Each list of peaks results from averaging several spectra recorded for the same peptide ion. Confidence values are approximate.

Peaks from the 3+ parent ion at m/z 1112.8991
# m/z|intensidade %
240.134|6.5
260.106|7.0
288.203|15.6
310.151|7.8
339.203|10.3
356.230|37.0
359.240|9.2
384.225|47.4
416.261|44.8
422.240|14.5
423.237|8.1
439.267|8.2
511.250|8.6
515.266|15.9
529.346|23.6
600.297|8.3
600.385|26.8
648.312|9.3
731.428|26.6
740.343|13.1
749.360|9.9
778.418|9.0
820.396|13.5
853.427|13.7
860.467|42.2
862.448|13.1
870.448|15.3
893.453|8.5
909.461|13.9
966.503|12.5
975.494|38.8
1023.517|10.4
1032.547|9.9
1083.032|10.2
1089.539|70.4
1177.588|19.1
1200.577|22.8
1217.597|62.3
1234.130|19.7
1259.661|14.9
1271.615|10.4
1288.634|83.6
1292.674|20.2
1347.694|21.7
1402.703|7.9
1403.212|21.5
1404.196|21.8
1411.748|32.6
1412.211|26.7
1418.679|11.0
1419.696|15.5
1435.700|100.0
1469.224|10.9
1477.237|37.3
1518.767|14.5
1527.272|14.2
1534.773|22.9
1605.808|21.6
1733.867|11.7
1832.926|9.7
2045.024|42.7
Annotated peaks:
| m/z | ion |
|---|---|
| 288.203 | y2 +LR |
| 359.240 | y3 +A |
| 416.261 | y4 +G |
| 529.346 | y5 +L |
| 600.385 | y6 +A |
| 731.428 | y7 +M |
| 860.467 | y8 +E |
| 975.494 | y9 +D |
| 1089.539 | y10 +N |
| 1217.597 | y11 +Q |
| 1288.634 | y12 +A |
| 1435.700 | y13 +F |
| 1534.773 | y14 +V |
| 1605.808 | y15 +A |
| 1733.867 | y16 +Q |
| 1832.926 | y17 +V |
| 2045.024 | y19 +PD |
| 1177.588 | y22++ +TAH |
| 1234.130 | y23++ +L |
| 1347.694 | y25++ +NL |
| 1477.237 | y27++ +MQ |
| 384.225 | b4 |
| 515.266 | b5 +M |
| 870.448 | b8 +QNL |
| 1292.674 | b12 |
| 1200.577 | y11-NH3 |
| 600.297 | y11-H2O++ |
| 1271.615 | y12-NH3 |
| 1418.679 | y13-NH3 |
| 1083.032 | y20-NH3++ |
| 1402.703 | y26-H2O++ |
| 1403.212 | y26-NH3++ |
| 740.343 | b7-NH3 |
| 853.427 | b8-NH3 |
| 966.503 | b9-NH3 |
| 893.453 | b17-NH3++ |
| 356.230 | a4 |
| 260.106 | int(MQ) |
| 310.151 | int(TAH) |
| 423.237 | int(LTAH) |
| 511.250 | int(PDVQA) |
| 1419.696 | y13-NH3 iso1 |
Best candidate: GLNVMQNLLTAHPDVQAVFAQNDEMALGALR (confidence 0.90)
Modifications: none | Chemical formula: C144H234N42O45S2 | Residues the ladder does not order: G1-V4, N7-L8, T10-H12, P13-D14, L30-R31

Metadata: The origin of the sample is Escherichia coli. Fragmentation used: HCD.